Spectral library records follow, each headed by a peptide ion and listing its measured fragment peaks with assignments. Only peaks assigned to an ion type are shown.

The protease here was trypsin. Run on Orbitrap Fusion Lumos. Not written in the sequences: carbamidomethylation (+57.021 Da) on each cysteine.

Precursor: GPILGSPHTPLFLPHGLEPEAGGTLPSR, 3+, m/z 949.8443
110.071	6.2 imm(H)
127.086	12.3 a2
155.081	24.0 b2
175.118	5.8 y1
183.148	7.0 PI-CO internal
207.124	8.4 PH-CO internal
211.143	4.7 PI internal
235.118	31.4 PH internal
240.171	7.5 a3
268.165	19.3 b3
292.139	5.4 PHG internal
336.166	6.6 PHT internal
358.212	8.2 PLF internal
359.205	9.2 y3
534.268	7.5 PHGLE internal
687.375	9.9 y7
758.412	15.5 y8
759.398	14.6 y15++
860.459	10.4 b9
984.508	100.0 y10
994.534	13.6 y19++
1113.555	25.0 y11
1217.666	6.7 b12
1226.639	14.2 y12
1283.656	46.4 y13
1330.756	11.9 b13
1420.719	20.2 y14
1517.772	27.8 y15
1621.894	6.7 b16
1988.067	7.3 y19
Confidence: 99%

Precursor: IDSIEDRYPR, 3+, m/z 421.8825
175.072	3.0 DS-CO internal
175.119	13.0 y1
201.123	10.1 a2
203.065	2.4 DS internal
229.118	4.9 b2
255.145	3.9 y2-NH3
272.172	7.3 y2
298.139	3.5 b3-H2O
435.234	6.5 y3
509.261	3.3 y8-H2O++
509.754	2.4 y8-NH3++
574.309	5.5 y4-NH3
591.335	44.6 y4
689.335	10.9 y5-NH3
706.362	18.0 y5
818.377	28.5 y6-NH3
835.405	4.9 y6
931.458	5.0 y7-NH3
948.492	7.2 y7
1035.520	91.7 y8
1132.531	24.5 y9-H2O
1150.546	100.0 y9
Confidence: 99%

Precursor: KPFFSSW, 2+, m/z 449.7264
120.081	43.1 imm(F)
159.091	100.0 imm(W)
187.086	14.5 y1-H2O
205.097	95.1 y1
209.127	9.4 b2-NH3
217.134	29.5 PF-CO internal
226.155	46.7 b2
245.128	47.6 PF internal
292.129	36.9 y2
355.213	24.4 b3-H2O
373.223	18.7 b3
392.198	29.6 PFF internal
520.293	19.3 b4
607.326	29.3 b5
666.358	8.2 a6
676.349	28.3 b6-H2O
694.353	56.0 b6
Confidence: 99%

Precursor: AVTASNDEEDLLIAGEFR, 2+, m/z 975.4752
143.118	32.3 a2
145.097	12.2 TA-CO internal
171.113	29.9 b2
173.092	12.7 TA internal
175.118	15.4 y1
202.082	4.9 SN internal
242.112	4.6 TAS-H2O internal
254.149	37.0 b3-H2O
260.123	5.2 TAS internal
272.160	25.5 b3
305.159	6.1 y2-NH3
317.108	8.9 SND internal
322.187	44.3 y2
325.187	14.0 b4-H2O
343.198	4.3 b4
451.229	5.0 y3
508.250	44.1 y4
562.260	5.5 y5-NH3
579.287	100.0 y5
675.346	5.1 y6-NH3
692.372	71.4 y6
805.455	54.5 y7
918.540	57.5 y8
1033.571	45.0 y9
1162.609	46.2 y10
1273.644	6.7 y11-H2O
1291.649	49.0 y11
1406.686	19.0 y12
1503.706	7.2 y13-NH3
1520.734	11.9 y13
1607.753	47.8 y14
1678.800	14.5 y15
1779.833	6.5 y16
Confidence: 99%